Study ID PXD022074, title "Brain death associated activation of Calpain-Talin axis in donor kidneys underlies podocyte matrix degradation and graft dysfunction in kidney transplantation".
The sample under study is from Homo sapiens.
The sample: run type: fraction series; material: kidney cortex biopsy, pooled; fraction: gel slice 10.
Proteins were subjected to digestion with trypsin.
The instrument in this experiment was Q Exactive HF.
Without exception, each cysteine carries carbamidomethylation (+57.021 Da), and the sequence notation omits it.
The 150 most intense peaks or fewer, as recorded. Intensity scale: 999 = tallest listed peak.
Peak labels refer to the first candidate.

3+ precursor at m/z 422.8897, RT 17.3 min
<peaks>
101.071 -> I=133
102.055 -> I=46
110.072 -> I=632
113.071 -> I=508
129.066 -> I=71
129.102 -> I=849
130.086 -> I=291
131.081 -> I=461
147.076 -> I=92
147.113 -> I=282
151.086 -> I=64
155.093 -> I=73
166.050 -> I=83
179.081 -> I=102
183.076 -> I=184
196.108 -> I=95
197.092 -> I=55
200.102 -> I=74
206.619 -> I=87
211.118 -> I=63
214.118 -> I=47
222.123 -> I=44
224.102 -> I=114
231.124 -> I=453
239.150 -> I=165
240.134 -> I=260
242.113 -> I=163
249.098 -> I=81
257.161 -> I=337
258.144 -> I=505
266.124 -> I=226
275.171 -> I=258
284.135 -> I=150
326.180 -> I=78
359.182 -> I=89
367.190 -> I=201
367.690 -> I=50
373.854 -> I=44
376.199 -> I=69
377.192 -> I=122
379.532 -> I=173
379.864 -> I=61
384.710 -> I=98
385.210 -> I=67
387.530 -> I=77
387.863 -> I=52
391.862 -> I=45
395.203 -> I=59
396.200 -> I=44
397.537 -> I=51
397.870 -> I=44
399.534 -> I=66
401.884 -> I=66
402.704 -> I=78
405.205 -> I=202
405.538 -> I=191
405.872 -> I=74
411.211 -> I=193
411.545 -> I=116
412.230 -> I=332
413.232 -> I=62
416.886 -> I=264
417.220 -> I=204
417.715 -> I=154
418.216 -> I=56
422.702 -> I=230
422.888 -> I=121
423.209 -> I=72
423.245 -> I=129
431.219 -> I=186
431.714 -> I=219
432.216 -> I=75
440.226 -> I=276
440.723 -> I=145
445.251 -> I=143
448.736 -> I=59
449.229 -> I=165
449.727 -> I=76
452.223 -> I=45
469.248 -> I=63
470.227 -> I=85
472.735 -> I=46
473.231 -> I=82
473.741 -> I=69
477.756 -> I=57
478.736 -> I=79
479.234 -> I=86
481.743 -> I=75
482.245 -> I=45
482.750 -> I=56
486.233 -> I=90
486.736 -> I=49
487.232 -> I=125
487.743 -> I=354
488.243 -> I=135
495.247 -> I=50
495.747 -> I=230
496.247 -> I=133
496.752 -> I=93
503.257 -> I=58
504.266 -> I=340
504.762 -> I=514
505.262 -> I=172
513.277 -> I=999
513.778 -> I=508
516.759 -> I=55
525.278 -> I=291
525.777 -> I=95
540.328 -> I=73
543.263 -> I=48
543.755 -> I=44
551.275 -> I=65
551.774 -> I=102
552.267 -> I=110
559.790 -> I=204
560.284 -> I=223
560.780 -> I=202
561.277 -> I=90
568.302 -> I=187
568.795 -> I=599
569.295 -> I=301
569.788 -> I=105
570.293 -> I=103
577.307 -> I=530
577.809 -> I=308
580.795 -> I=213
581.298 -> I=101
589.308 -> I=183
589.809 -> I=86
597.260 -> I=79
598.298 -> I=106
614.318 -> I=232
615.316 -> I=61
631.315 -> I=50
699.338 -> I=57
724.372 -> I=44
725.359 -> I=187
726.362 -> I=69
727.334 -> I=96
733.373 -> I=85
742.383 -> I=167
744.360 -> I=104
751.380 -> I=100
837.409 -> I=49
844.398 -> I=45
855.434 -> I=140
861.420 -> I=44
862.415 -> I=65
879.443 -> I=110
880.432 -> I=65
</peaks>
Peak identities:
101.071 immonium Q
102.055 immonium E
110.072 immonium H
129.102 y1-H2O
130.086 y1-NH3
147.113 y1
200.102 internal QA
206.619 y3 2+
214.118 a2
224.102 b2-H2O
242.113 b2
257.161 y2-H2O
258.144 y2-NH3
266.124 internal HQ
275.171 y2
326.180 y5-H2O 2+
385.210 y9 3+
395.203 y3-NH3
412.230 y3
413.232 y3 isotope
416.886 parent-H2O 3+
417.220 parent-H2O 3+ isotope
422.888 parent 3+
452.223 b4-NH3
469.248 b4
477.756 y7 2+
486.233 internal AREE
487.743 b8-H2O 2+
488.243 b8-H2O 2+ isotope
504.762 y8-NH3 2+
505.262 y8-NH3 2+ isotope
513.277 y8 2+
513.778 y8 2+ isotope
540.328 y4
551.774 b9-H2O 2+
552.267 b9-NH3 2+
568.302 y9-H2O 2+
568.795 y9-NH3 2+
569.295 y9-NH3 2+ isotope
577.307 y9 2+
577.809 y9 2+ isotope
598.298 b5
699.338 a6
727.334 b6
855.434 b7
Plausible peptides:
- [Acetyl]-AQAREEKHQK - highly likely, 85%
Modifications: acetylation on the N-terminus
Theoretical neutral mass: 1265.6476 Da
Explained intensity: 46%
Cleavages seen: 9 of 9
Measured neutral mass: 1265.647 Da
Order taken from the database: none